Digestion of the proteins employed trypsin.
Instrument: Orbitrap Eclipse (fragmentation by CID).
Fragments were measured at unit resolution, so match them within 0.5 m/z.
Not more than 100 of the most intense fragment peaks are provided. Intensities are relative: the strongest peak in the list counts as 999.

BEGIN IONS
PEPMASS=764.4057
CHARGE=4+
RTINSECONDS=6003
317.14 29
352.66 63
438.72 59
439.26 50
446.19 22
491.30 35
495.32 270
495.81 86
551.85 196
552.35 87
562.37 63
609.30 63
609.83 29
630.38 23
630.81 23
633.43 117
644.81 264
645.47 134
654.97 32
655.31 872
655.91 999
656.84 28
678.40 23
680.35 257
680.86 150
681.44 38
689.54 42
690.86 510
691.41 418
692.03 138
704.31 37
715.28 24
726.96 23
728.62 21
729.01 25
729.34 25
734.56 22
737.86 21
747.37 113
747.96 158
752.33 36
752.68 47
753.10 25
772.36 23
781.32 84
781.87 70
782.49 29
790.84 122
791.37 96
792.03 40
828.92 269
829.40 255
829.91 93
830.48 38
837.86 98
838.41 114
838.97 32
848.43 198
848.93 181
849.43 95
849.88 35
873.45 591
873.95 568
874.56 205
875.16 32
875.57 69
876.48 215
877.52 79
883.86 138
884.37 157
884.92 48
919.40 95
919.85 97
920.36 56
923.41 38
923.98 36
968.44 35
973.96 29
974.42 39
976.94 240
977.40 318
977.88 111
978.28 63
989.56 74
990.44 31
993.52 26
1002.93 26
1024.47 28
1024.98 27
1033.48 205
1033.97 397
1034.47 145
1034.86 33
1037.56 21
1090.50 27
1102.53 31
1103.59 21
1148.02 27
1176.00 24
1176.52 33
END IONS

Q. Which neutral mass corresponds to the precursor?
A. Applying (m/z − 1.00728) × 4 yields 3053.594 Da.

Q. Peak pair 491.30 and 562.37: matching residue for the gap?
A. That is a gap of 71.07, so it matches alanine (A) (residue mass 71.04).

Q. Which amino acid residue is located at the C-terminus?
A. Arginine, written R.

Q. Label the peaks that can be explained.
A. 655.31 y11(2+); 873.45 b16(2+); 690.86 y12(2+); 1033.97 y19(2+); 977.40 y18(2+); 828.92 b15-H2O(2+); 876.48 b7; 848.93 y15(2+); 884.37 y16(2+); 790.84 y14(2+); 633.43 b4; 838.41 b15(2+); 747.37 y13(2+); 919.85 y17(2+); 781.32 b14(2+); 989.56 b8; 562.37 b3; 974.42 y8; 704.31 b5; 491.30 b2; 990.44 b8 M+1; 1102.53 b9; 1103.59 b9 M+1

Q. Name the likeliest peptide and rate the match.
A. [+304.2071]-SVAAAGDIIDAADSLAPTHPELAEFLR
Probability correct: 0.99

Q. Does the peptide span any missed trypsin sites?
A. No site was missed.

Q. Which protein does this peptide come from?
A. Putative DNA-binding protein (KY5_4075c, A0A291QCA2), residues 137 to 163.

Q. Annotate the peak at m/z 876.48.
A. The peak at m/z 876.48 belongs to b7, i.e. the first 7 residues (SVAAAGD), charge 1+.